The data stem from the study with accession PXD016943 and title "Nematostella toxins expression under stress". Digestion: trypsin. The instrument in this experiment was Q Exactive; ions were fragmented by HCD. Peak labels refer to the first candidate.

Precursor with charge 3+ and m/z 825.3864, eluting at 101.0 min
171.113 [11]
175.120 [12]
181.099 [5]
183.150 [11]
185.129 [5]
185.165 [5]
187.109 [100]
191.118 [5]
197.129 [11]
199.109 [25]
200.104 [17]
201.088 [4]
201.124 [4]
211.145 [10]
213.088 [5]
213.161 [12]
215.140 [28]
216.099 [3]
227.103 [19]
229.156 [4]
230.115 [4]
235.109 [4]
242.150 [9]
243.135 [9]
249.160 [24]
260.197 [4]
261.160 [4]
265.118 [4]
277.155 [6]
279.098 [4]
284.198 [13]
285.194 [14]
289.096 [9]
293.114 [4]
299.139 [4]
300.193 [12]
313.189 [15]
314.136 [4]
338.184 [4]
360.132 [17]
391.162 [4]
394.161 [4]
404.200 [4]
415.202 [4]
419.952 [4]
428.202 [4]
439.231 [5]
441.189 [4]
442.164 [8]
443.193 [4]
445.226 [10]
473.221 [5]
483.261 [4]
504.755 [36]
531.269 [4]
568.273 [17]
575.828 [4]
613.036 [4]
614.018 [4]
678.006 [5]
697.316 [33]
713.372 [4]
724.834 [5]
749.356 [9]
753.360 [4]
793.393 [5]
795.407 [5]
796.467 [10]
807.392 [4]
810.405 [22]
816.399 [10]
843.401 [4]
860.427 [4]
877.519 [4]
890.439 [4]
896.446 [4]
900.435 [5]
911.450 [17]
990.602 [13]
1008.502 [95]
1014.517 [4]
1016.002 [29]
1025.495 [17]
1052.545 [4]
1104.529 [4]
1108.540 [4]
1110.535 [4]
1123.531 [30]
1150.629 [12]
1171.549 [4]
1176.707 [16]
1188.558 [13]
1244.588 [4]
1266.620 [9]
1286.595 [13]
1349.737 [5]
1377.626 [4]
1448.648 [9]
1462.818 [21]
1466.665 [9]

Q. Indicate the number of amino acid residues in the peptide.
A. It has 19 residues.

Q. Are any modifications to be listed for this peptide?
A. No.

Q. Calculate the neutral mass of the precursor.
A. It is 2473.137 Da, since (m/z − 1.00728) × 3 gives that value.

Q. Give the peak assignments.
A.
mz,ion
1008.502,y8
504.755,y8^2+
697.316,y5
1123.531,y9
249.160,a2
810.405,y6
911.450,y7
1025.495,b8
568.273,y4
1286.595,y10
1188.558,b9
175.120,y1
1448.648,b11-H2O
442.164,internal YYD
277.155,b2
439.231,y3
795.407,b6
896.446,b7
338.184,y2
391.162,internal NEF
314.136,internal DPT
394.161,internal TEY

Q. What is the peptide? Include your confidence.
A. YLKNEFTEYYDPTLEETYR
Assignment confidence: 0.90